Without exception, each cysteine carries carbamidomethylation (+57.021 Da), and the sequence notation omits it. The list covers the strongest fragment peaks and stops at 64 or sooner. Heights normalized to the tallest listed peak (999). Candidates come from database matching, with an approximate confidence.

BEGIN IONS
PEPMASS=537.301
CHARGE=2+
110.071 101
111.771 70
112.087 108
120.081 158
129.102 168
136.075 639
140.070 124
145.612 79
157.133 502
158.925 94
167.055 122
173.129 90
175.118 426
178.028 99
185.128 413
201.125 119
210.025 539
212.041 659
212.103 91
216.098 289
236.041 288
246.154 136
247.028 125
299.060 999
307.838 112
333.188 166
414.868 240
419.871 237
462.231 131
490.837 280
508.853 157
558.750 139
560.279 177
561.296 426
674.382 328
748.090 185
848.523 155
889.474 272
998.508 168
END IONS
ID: LASQIVESAR
Confidence: 0.99
Elemental formula: C45H80N14O16; Share of listed intensity explained: 30%; Cleavages seen: 7 of 9; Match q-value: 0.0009; Protein: Bifunctional protein PyrR (pyrR, Q31NM0); Position in protein: 21-30; Protein's organism: Synechococcus elongatus; Residues whose order the peaks leave open: L1-A2, S3-Q4
Identified fragments:
* 112.087 = R-NH3 immonium
* 157.133 = a2
* 175.118 = y1
* 185.128 = b2
* 246.154 = y2
* 333.188 = y3
* 462.231 = y4
* 561.296 = y5
* 674.382 = y6
* 889.474 = y8

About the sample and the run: The material is from Synechococcus elongatus PCC 7942 = FACHB-805. Experimental condition: strain: PCC 7942; material: cells; genotype: sucrose export strain (CscB-SPS); extract: streptavidin-enriched biotinylated proteins; comparison: ManS-APEX2 bait versus parent strain without fusion. Peptides were produced with trypsin as the protease. Spectra from Q Exactive. Fragments with a clear isotope pattern were recalculated as singly charged ions.